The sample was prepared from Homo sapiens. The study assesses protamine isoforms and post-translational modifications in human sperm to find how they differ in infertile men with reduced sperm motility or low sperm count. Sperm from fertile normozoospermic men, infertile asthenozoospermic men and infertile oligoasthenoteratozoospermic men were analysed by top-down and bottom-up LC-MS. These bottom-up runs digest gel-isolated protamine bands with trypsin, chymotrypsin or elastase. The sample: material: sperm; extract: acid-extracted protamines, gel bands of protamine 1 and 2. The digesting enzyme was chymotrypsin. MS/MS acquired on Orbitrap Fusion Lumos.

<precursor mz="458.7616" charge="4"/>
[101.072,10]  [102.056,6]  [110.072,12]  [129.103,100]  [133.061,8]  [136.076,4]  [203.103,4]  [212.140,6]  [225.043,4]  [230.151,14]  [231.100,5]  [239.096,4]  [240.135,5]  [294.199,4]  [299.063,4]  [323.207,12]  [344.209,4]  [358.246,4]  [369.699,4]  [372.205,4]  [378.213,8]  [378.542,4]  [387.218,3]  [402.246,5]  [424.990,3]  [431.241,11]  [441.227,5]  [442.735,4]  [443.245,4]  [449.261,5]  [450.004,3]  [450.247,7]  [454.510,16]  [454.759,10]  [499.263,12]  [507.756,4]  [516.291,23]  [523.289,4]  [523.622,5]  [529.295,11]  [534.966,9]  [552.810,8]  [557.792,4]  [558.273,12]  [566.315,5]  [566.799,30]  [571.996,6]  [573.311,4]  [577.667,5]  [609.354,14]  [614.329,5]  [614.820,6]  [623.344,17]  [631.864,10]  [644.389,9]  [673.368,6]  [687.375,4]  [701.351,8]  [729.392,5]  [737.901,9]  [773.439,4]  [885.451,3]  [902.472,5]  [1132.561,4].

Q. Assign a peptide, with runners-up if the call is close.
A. TKKTKLTEEEKNRLN
Posterior probability: 0.99

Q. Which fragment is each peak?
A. {"133.061": "y1", "402.246": "y3", "516.291": "y4", "644.389": "y5", "773.439": "y6", "387.218": "y6 2+", "902.472": "y7", "1132.561": "y9", "687.375": "y11 2+", "737.901": "y12 2+", "534.966": "y13 3+", "577.667": "y14 3+", "230.151": "b2", "358.246": "b3", "294.199": "b5 2+", "499.263": "y4-NH3", "378.213": "y6-H2O 2+", "885.451": "y7-NH3", "442.735": "y7-H2O 2+", "558.273": "y9-NH3 2+", "614.329": "y10-H2O 2+", "614.820": "y10-NH3 2+", "729.392": "y12-NH3 2+", "212.140": "b2-H2O", "454.510": "precursor-NH3 4+", "203.103": "TE-CO internal", "231.100": "TE internal", "102.056": "immonium E", "454.759": "precursor-NH3 4+ 13C"}

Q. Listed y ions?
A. y1, y3, y4, y5, y6, y7, y9, y11, y12, y13 and y14.

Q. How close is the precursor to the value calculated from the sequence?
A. The m/z calculates to 458.7614, so the error is +0.5 ppm.

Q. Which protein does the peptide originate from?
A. Alpha-S2-casein (CSN1S2, P02663, Bos taurus), residues 163 to 177.